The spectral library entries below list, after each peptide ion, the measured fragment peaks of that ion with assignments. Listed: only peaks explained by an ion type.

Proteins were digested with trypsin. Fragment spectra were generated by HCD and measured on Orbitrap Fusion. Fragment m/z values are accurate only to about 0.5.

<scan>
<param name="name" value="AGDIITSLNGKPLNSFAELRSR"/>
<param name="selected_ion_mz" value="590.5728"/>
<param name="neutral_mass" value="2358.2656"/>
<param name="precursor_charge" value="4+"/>
<moz>120.21 129.17 175.13 244.10 329.20 357.22 530.36 597.15 630.86 645.52 668.55 737.97 795.01 851.62 878.45 895.01 945.63</moz>
<I>363 495 187 497 284 225 175 415 999 735 833 465 565 197 174 338 365</I>
<annotation>"imm F" "b2+" "y1+" "b3+" "a4+" "b4+" "y14+++" "y16+++ or y10++" "y17+++" "y11++" "y18+++" "y13++" "y14++" "y15++" "y7+" "y16++" "y17++"</annotation>
</scan>
Assignment confidence: very strong, 99%